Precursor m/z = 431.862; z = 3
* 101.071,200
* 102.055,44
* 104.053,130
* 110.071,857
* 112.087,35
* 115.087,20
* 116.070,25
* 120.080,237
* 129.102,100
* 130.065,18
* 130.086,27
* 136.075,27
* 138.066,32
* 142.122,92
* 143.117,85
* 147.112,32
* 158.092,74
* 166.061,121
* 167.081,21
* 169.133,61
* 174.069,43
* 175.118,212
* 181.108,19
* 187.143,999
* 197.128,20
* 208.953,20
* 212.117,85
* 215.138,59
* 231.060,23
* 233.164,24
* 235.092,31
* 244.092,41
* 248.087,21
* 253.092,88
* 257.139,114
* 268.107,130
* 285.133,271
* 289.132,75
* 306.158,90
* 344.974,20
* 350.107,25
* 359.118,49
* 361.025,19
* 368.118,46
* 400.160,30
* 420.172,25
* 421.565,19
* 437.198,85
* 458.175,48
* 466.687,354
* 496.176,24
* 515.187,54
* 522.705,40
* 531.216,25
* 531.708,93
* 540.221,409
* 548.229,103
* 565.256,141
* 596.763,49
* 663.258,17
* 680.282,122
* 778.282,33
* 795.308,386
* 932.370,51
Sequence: TIFHDDQMMR
Chance of being right: 0.99
Could also be: n/a
PTMs: none
Molecular formula: C54H84N16O17S2
Matched intensity: 83%
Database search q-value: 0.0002
Neutral mass: 1292.564 Da
Peak annotations: y1 at 175.12, y2 at 306.16, y3 at 437.20, y4 at 565.26, y5 at 680.28, y6 at 795.31, y7 at 932.37, y7^2 at 466.69, y8^2 at 540.22, y9^2 at 596.76, b2 at 215.14, y1-NH3 at 158.09, y2-NH3 at 289.13, y3-NH3 at 420.17, y4-NH3 at 548.23, y5-NH3 at 663.26, y6-NH3 at 778.28, y7-NH3^2 at 458.18, y8-H2O^2 at 531.22, y8-NH3^2 at 531.71, b2-H2O at 197.13, a2 at 187.14, int. DD at 231.06, int. DQ at 244.09, int. HD at 253.09, int. FH-CO at 257.14, int. FH at 285.13, int. DDQ at 359.12, int. HDD at 368.12, int. FHD at 400.16, int. HDDQ at 496.18, int. FHDD at 515.19, imm. Q at 101.07, imm. M at 104.05, imm. H at 110.07, imm. R-NH3 at 112.09, imm. F at 120.08

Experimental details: Sample source (organism): Brugia malayi. The sample: material: whole worms; time: adult male; treatment: PNGase F deglycosylation in 18O water; extract: total tryptic peptides (no enrichment). The digesting enzyme was trypsin. MS instrument: Q Exactive.